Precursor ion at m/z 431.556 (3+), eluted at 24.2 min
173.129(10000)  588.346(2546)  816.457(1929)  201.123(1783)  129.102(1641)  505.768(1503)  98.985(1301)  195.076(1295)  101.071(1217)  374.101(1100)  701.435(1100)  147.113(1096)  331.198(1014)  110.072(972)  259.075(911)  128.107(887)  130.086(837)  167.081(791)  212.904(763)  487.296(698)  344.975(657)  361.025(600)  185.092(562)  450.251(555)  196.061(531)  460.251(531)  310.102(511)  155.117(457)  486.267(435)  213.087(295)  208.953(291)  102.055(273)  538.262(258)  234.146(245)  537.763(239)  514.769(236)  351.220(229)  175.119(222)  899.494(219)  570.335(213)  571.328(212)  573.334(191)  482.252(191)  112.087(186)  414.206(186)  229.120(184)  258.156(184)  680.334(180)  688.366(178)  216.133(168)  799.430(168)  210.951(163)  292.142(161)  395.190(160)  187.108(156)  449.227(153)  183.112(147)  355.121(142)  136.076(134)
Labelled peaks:
147.11 → y1
234.15 → y2
331.20 → y3
487.30 → y4
588.35 → y5
701.44 → y6
351.22 → y6^2
816.46 → y7
482.25 → y8^2
201.12 → b2
129.10 → y1-H2O
130.09 → y1-NH3
216.13 → y2-H2O
570.34 → y5-H2O
571.33 → y5-NH3
799.43 → y7-NH3
899.49 → y8-CH4SO
450.25 → y8-CH4SO^2
537.76 → y9-H2O^2
538.26 → y9-NH3^2
183.11 → b2-H2O
173.13 → a2
167.08 → int PS-H2O
185.09 → int PS
229.12 → int VE
258.16 → int TR
486.27 → int DLTR
102.06 → E immonium
112.09 → R-NH3 immonium
Candidate: TVEM[+15.9949]DLTRPSK
ID confidence: 0.99
Runners-up: none close
PTMs: oxidation on M4
Matched intensity: 64%
Taxon: Dreissena polymorpha
Neutral mass: 1291.646 Da
Order not fixed by the main ion series: T1-V2

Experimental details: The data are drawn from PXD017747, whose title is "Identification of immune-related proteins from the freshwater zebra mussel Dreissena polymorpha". The analysed material came from Dreissena polymorpha. Peptides were produced with trypsin as the protease. Tandem mass spectra were obtained on Q Exactive HF.